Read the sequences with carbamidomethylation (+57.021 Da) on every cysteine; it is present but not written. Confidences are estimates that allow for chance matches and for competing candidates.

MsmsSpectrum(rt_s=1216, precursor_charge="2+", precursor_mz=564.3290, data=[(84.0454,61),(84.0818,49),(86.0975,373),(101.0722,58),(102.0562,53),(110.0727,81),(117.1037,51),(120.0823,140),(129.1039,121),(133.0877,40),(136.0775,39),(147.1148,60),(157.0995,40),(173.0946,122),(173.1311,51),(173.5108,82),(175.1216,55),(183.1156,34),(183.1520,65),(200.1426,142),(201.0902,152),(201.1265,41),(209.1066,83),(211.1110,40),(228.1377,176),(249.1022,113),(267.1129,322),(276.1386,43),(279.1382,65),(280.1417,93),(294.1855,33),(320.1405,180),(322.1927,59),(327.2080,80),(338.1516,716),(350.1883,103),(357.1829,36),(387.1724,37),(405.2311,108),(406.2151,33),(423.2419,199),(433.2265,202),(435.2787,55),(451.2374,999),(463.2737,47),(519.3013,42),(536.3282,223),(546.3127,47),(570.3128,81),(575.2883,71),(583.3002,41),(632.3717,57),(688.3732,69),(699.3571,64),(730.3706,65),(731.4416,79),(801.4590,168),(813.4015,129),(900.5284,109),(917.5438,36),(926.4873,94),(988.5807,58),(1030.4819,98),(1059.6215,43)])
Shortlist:
- NLVLLAEAER (confidence 0.80)
Measured neutral mass: 1126.643 Da
Identified fragments: y1 = 175.12; y5 = 575.29; y6 = 688.37; y7 = 801.46; y8 = 900.53; b2 = 228.14; b3 = 327.21; y5-H2O²⁺ = 279.14; b2-NH3 = 211.11; a2 = 200.14; imm. E-H2O = 84.05; imm. L/I = 86.10; imm. E = 102.06

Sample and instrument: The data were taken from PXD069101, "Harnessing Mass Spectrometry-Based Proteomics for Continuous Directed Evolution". Sample from Saccharomyces cerevisiae. The sample: method: nano C18 LC, Orbitrap Fusion DDA, label-free. Peptides were generated by digestion with trypsin. The method of fragmentation was HCD.